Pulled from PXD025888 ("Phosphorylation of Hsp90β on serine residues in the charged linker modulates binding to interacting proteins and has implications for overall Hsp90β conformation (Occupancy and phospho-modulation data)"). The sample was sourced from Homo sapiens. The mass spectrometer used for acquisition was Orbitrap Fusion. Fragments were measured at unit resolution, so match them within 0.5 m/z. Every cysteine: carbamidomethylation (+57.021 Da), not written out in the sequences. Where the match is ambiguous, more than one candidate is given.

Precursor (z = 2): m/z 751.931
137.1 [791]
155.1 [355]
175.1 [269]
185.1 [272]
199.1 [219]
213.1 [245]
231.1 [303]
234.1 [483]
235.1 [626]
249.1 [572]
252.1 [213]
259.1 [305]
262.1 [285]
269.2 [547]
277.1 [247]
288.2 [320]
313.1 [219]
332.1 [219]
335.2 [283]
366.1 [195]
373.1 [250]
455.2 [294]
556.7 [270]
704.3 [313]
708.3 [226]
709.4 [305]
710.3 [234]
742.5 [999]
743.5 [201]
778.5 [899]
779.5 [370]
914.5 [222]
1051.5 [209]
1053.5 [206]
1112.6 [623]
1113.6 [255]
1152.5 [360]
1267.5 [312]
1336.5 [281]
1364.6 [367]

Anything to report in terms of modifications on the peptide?
Yes. Modification list: a heavy SILAC label on K6 and a heavy SILAC label on K13.

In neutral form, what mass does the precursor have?
Multiplying (m/z − 1.00728) by 2 gives a neutral mass of 1501.847 Da.

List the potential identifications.
EFNPTK(+8)PLLSVNK(+8)
Estimated confidence: 99%

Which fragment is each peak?
y1-H2O: 137.1
y1: 155.1
a2: 249.1
y2-NH3: 252.1
b2-H2O: 259.1
y2: 269.2
b2: 277.1
b3-H2O: 373.1
y4: 455.2
y10^2+: 556.7
b6-NH3: 708.3
prec-H2O^2+: 742.5
y7: 778.5
y7 isotope: 779.5
y8: 914.5
y10: 1112.6
y10 isotope: 1113.6

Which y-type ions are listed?
y1, y2, y4, y7, y8 and y10.

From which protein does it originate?
Ataxin-2-like protein (ATXN2L, Q8WWM7), residues 665 to 677.